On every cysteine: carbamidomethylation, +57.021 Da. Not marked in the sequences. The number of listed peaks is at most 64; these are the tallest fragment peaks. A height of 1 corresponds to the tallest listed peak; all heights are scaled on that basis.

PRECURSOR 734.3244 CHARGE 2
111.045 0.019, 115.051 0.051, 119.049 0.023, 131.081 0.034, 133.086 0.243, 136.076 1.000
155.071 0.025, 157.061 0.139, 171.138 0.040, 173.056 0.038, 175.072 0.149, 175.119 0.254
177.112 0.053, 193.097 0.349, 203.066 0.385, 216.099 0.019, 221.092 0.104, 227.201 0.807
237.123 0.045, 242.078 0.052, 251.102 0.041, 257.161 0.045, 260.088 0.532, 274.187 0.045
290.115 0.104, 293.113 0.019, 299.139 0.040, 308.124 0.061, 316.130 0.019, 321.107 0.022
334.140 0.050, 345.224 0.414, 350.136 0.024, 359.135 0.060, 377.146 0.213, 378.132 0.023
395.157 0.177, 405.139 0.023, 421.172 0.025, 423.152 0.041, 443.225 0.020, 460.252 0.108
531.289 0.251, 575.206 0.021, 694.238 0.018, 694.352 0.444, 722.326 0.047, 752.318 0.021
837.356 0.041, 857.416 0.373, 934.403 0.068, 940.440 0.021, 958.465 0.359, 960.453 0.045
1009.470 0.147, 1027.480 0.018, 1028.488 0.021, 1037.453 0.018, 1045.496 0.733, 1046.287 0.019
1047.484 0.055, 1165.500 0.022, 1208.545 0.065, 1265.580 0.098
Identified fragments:
136.076 → immonium Y
157.061 → internal SS-H2O
173.056 → internal DG
175.072 → internal SS
175.119 → y1
242.078 → internal DGS-H2O
251.102 → a2
257.161 → y2-NH3
260.088 → internal DGS
274.187 → y2
308.124 → a3
345.224 → y3
350.136 → internal YAD
395.157 → a4
405.139 → b4-H2O
421.172 → internal YADA
423.152 → b4
443.225 → y4-NH3
460.252 → y4
531.289 → y5
694.352 → y6
857.416 → y7
958.465 → y8
1027.480 → y9-H2O
1028.488 → y9-H2O isotope
1045.496 → y9
Proposed peptide: YDGSSTYYADAVR
Confidence: very high, 98%
Calculated mass: 1466.6314 Da; Precursor mass error: +1.9 ppm; Matched intensity: 61%; Cleavages seen: 9 of 12; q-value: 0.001; Protein: Ig-like domain-containing protein (A0A8C0QED4); Location: 53-65; Organism: Canis lupus; Measured neutral mass: 1466.634 Da; Peptide ends: one end was not made by the enzyme; Stretches of unproven order: Y1-S4

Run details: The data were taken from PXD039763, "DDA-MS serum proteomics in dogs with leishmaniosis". Taxonomy: Canis lupus familiaris. The sample: material: serum; extract: SCX elution 100 mM NH4HCO3. The proteins were cleaved with trypsin. Instrument used: Q Exactive.